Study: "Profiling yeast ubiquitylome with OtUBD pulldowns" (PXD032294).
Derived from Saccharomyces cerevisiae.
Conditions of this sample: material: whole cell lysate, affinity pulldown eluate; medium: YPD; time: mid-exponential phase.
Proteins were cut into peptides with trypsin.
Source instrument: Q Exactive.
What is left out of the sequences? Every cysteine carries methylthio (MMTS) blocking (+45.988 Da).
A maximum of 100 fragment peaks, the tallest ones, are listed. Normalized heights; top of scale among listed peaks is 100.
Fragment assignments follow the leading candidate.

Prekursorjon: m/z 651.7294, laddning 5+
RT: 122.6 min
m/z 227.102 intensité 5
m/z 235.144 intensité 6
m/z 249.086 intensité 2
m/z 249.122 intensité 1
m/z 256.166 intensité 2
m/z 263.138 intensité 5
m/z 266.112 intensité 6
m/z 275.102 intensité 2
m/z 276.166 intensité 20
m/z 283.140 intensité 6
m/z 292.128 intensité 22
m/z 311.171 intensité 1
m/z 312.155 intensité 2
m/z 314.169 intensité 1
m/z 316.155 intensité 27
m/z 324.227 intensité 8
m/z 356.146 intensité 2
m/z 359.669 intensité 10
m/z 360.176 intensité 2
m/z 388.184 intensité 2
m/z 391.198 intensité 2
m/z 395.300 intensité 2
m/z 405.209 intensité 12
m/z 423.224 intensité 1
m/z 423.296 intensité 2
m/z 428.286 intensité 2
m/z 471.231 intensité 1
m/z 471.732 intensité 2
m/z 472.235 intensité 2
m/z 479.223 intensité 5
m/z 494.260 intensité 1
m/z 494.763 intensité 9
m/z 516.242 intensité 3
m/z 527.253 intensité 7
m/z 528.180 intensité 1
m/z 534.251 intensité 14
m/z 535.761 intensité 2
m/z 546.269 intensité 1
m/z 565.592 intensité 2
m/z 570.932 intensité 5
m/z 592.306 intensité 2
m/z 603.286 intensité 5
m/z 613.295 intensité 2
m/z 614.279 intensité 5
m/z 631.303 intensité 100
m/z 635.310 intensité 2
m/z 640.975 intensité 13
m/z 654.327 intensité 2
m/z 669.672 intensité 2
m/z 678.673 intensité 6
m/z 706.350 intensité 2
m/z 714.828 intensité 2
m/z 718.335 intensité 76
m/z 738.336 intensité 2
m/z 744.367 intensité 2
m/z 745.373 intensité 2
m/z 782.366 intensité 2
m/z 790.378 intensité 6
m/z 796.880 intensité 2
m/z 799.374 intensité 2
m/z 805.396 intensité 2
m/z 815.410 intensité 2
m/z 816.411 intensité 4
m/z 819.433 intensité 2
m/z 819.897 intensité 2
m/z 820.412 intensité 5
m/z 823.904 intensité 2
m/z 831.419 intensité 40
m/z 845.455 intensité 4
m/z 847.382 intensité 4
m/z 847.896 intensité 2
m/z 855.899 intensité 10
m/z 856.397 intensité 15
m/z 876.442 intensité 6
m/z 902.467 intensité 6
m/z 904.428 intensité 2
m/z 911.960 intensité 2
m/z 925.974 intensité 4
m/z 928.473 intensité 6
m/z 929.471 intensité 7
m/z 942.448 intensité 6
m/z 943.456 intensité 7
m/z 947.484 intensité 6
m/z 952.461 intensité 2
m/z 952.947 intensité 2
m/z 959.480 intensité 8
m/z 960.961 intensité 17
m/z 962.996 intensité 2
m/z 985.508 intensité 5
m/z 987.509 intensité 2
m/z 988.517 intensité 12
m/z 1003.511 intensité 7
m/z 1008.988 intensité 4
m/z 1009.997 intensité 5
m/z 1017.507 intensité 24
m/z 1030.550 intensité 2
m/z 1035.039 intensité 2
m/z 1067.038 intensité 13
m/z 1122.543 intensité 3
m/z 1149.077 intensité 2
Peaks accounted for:
y2 +TR 276.166
y3 +E 405.209
y4 +E 534.251
y5 +P 631.303
y5(2+) 316.155
y6 +S 718.335
y6(2+) 359.669
y7 +I 831.419
y8 +Q 959.480
y9 +Y 1122.543
b3 +NPA 283.140
b9(2+) 479.223
b10(2+) +I 535.761
b11(2+) +L 592.306
b15(2+) 790.378
b15(3+) 527.253
b16(2+) +M 855.899
b16(3+) 570.932
b17(2+) +P 904.428
b17(3+) 603.286
b18(2+) +I 960.961
b18(3+) 640.975
b19(2+) +L 1017.507
b19(3+) 678.673
b20(2+) +V 1067.038
y3-NH3 388.184
y4-H2O 516.242
y5-H2O 613.295
y5-NH3 614.279
y8-NH3 942.448
y8-H2O(2+) 471.231
y8-NH3(2+) 471.732
b3-NH3 266.112
b16-NH3(2+) 847.382
b18-NH3(2+) 952.461
b19-NH3(2+) 1008.988
internal PE 227.102
internal VY-CO 235.144
internal VY 263.138
internal YQ 292.128
internal PIL 324.227
internal PEE 356.146
internal VYQ 391.198
internal PILV 423.296
y8-NH3(2+)+i 472.235
b16(2+)+i 856.397
y8-NH3+i 943.456
Proposed sequence: NPAPM[Oxidation]HGHVILGSDHMPILVYQISPEETR
Est. probability: 0.98
Modifications: oxidation on M5 | Calculated monoisotopic mass: 3253.6012 Da | Cleavages seen: 17 of 28 | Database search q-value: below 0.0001